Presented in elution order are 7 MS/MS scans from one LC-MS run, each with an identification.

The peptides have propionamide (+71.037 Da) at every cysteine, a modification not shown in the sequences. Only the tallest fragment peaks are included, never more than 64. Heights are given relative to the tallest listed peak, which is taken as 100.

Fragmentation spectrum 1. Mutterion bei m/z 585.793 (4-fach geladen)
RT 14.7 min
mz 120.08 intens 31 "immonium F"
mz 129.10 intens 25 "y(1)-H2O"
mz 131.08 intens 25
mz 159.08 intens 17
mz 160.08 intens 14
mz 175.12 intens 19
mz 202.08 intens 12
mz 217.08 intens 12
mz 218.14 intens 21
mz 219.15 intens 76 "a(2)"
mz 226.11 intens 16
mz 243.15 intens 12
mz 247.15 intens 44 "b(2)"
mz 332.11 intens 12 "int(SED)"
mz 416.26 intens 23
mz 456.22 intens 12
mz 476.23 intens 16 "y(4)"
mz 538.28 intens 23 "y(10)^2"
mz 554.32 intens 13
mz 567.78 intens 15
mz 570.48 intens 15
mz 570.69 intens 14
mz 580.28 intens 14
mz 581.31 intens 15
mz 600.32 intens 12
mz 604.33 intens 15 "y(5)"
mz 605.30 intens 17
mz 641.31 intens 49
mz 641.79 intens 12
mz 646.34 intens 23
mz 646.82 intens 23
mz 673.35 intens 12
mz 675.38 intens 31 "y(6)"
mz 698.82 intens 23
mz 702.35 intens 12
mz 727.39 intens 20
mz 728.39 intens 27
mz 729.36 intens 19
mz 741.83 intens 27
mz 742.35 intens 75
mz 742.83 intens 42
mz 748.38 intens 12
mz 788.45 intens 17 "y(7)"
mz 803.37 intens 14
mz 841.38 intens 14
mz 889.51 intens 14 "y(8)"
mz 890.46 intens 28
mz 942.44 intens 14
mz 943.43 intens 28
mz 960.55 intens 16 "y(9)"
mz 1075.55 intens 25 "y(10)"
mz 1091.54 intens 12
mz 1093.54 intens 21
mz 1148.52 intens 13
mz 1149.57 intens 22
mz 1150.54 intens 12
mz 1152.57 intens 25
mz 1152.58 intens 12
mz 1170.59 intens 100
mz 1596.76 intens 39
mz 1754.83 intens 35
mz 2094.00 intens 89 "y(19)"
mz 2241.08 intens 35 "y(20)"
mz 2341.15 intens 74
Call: VFSENKCGISEDATIAKEEAK (fairly confident)

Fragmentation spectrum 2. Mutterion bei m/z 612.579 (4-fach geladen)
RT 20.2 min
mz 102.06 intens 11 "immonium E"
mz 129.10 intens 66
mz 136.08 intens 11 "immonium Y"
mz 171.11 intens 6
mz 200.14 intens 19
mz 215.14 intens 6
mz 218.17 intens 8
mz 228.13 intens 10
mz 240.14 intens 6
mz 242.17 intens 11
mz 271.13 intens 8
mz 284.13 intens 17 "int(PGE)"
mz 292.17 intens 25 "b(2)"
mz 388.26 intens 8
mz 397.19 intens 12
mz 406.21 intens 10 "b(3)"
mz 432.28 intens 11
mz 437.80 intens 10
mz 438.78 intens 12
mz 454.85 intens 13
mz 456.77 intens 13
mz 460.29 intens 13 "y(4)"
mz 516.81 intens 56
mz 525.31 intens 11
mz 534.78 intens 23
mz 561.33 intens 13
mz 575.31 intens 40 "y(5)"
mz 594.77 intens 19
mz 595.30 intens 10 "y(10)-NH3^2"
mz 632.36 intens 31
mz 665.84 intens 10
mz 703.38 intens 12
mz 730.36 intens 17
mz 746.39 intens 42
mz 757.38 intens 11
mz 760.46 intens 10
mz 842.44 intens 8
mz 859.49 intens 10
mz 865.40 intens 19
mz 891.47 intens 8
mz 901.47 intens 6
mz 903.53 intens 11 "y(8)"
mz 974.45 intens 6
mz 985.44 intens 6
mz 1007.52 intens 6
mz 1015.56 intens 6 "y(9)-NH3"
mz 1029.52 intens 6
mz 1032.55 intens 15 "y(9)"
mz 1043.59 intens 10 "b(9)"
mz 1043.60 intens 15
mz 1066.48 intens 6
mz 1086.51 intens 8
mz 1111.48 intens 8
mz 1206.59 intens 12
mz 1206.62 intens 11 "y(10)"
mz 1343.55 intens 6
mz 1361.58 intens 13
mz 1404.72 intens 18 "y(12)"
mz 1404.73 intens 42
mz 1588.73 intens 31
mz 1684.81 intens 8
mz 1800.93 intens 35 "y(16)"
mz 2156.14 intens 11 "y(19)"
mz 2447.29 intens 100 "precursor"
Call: YKNLKPGELPTCESLKDTIAR (fairly confident)

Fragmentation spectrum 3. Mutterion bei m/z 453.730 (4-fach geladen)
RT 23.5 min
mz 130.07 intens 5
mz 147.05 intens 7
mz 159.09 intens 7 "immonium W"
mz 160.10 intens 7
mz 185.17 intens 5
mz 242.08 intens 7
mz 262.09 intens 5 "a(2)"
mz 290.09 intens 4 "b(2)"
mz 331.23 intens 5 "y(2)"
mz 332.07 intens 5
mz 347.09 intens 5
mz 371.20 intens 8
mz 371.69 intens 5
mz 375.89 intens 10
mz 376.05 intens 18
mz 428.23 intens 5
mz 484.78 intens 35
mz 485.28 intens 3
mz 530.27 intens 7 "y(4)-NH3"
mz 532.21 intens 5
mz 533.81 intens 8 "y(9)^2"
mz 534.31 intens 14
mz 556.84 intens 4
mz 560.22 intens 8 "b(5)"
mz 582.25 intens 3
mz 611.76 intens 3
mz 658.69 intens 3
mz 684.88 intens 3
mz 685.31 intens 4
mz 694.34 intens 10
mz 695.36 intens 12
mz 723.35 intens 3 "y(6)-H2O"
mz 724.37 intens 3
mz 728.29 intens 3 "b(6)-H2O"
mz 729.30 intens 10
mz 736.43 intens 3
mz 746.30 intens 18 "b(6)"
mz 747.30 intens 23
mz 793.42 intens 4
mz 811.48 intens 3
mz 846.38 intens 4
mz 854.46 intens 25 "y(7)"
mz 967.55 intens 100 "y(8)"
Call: DCGVNWVILGHSERR (fairly confident)

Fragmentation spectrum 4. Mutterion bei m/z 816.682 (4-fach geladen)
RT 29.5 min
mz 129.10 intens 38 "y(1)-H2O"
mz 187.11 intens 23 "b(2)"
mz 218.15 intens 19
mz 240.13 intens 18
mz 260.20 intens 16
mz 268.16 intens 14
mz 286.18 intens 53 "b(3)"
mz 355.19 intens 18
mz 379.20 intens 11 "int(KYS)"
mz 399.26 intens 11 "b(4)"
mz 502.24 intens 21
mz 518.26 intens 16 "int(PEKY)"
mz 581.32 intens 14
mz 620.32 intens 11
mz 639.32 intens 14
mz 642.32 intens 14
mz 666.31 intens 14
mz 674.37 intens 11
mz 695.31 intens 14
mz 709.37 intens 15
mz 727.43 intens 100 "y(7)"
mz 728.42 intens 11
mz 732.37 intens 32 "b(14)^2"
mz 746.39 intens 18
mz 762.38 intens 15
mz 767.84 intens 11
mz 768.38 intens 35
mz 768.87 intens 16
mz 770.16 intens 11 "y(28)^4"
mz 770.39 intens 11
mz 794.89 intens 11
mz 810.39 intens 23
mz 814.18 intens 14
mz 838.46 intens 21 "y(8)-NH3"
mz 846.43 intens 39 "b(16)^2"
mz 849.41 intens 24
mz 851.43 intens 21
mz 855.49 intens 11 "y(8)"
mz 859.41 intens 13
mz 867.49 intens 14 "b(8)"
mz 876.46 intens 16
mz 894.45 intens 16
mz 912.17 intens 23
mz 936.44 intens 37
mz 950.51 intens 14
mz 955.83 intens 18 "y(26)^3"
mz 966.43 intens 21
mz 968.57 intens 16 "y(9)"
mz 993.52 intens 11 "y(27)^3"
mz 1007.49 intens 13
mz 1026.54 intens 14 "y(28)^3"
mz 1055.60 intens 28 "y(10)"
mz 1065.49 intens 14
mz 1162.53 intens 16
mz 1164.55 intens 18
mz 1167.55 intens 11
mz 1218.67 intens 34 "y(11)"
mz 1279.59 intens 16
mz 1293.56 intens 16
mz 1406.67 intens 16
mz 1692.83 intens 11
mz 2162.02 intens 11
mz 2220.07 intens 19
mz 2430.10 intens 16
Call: SVVLMSHLGRPDGNPMPEKYSLQPVAAELK (fairly confident)

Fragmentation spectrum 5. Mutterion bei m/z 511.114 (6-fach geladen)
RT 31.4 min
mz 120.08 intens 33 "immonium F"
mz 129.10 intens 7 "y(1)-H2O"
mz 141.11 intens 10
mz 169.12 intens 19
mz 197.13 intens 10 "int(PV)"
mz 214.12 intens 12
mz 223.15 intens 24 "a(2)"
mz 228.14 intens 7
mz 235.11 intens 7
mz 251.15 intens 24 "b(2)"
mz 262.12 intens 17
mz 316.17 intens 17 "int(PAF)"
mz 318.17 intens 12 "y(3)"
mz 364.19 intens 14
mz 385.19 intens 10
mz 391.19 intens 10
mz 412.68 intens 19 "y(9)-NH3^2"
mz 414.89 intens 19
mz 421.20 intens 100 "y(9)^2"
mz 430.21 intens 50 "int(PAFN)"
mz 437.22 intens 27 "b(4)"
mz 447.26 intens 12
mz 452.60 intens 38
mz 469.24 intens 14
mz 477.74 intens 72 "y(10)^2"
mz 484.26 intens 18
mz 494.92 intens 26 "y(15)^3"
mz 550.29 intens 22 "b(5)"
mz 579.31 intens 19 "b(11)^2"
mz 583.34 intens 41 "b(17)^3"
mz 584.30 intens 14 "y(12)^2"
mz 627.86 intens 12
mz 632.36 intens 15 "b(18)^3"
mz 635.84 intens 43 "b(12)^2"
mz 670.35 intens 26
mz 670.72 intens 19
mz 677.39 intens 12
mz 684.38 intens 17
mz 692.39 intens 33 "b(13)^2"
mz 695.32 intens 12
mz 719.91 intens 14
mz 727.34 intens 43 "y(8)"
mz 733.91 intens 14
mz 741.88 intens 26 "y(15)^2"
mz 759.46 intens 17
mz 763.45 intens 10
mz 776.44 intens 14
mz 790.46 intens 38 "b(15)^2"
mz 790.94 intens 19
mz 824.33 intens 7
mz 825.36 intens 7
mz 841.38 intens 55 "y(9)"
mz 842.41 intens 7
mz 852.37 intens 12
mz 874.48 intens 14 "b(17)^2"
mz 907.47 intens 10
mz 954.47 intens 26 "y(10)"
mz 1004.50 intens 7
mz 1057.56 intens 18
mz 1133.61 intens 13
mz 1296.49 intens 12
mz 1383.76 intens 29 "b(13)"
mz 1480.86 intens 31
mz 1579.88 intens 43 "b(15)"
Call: HIADLAGHKDVILPVPAFNVINGGSHAGNK (fairly confident)

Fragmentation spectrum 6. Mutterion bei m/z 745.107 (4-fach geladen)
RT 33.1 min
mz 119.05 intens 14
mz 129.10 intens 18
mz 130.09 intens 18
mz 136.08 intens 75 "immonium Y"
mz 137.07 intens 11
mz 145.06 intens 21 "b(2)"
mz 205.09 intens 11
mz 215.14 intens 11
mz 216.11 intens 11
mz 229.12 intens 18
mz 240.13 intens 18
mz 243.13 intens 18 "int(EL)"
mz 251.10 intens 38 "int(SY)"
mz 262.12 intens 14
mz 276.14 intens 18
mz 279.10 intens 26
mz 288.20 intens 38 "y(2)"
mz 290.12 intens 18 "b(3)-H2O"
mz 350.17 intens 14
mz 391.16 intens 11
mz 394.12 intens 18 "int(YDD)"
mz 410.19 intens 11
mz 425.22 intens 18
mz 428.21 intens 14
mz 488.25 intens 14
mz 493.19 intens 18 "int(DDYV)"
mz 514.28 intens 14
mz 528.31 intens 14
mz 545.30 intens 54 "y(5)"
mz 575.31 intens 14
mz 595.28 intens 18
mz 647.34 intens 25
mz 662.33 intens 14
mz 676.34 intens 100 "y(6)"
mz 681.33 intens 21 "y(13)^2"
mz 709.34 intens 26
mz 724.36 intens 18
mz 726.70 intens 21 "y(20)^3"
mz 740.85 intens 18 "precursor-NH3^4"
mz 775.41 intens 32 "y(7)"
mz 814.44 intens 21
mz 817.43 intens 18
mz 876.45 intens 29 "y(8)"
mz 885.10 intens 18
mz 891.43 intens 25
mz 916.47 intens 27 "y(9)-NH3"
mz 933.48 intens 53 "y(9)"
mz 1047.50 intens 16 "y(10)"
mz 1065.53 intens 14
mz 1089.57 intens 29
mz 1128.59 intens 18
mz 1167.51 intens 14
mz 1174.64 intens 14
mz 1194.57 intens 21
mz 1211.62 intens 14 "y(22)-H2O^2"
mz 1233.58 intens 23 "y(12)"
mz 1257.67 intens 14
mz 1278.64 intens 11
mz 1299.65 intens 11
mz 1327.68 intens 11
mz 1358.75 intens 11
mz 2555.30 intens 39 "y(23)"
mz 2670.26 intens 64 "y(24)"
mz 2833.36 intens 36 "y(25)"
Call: GSYDDYVEGLRVFDKEGNGTVMGAELR (fairly confident)

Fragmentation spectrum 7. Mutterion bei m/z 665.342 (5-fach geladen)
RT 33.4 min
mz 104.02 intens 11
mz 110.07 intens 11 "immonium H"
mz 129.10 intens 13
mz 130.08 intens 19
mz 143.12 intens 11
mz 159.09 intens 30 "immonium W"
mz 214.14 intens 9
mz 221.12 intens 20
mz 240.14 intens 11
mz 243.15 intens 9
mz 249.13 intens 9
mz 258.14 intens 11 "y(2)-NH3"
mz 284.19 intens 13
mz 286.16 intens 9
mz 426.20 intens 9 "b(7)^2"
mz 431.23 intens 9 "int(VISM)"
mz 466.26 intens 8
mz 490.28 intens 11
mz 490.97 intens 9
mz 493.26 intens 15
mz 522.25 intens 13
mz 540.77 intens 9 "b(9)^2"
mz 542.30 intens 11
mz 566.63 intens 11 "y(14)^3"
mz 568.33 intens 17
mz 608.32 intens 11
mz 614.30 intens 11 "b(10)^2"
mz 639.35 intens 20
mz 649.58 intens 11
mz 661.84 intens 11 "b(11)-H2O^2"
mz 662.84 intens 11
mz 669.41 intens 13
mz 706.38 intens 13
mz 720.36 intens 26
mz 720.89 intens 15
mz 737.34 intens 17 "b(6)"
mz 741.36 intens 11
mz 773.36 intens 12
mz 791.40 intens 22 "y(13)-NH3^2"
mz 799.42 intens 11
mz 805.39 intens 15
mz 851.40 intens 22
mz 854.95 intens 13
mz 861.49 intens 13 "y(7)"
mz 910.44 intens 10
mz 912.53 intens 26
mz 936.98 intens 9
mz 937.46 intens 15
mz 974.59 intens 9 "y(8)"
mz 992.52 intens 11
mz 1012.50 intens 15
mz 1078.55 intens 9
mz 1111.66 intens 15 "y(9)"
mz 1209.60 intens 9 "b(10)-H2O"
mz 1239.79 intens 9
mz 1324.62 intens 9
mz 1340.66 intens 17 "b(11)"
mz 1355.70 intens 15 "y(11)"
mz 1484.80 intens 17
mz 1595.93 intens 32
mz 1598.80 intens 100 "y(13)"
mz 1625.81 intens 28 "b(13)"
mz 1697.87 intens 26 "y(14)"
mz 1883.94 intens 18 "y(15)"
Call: GIWHNENKTFLVWVNEEDHLRVISMQK (fairly confident)

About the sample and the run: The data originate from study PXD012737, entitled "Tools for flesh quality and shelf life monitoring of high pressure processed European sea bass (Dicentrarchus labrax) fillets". This one is from Dicentrarchus labrax. The study tests how high pressure processing (600 MPa, 25 °C, 5 min) affects the quality and shelf life of European sea bass fillets stored at 2 °C, compared with unprocessed control fillets. Label-free SWATH-MS proteomics was run on pooled myofibrillar and sarcoplasmic protein extracts from control and processed fillets after short-term and long-term storage. Conditions of this sample: run type: pooled QC. Protein digestion was performed with trypsin. MS used: TripleTOF 5600.